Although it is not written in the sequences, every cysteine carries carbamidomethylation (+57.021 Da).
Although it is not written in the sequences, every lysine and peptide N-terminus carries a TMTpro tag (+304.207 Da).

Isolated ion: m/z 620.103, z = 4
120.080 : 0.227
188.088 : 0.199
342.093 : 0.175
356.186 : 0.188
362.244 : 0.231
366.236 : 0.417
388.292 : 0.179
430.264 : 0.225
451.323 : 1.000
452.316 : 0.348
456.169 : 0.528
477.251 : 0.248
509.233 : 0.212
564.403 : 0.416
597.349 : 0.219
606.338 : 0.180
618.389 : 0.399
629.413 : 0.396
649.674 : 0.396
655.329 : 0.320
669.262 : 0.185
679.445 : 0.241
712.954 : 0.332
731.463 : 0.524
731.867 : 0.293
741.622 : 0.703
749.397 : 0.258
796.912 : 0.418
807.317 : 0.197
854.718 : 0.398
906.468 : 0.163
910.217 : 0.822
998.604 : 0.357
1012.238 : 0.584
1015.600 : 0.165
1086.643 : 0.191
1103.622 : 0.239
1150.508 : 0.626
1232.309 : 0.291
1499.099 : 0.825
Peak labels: 451.323 y(1) +K | 564.403 y(2) +L | 618.389 b(3) +IEA | 731.463 b(4) +L | 1015.600 b(7) +QVG | 1086.643 b(8) +A
Peptide call: IEALQVGACPDQDVLLK, 90%
Mods: only the fixed ones
Elemental formula: C97[13C]14H187N23[15N]4O33S
Monoisotopic mass: 2476.3856 Da
Species: Homo sapiens
Neutral mass: 2476.383 Da
Order taken from the database: I1-A3, Q5-G7, C9-L15

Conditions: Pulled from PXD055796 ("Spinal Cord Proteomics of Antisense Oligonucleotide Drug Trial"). Organism: Homo sapiens. Recorded for this sample: run type: fraction series; material: spinal cord tissue; extract: high-pH reversed-phase peptide fraction; fraction: 87. Cleavage enzyme: trypsin. These are HCD spectra acquired on Orbitrap Astral.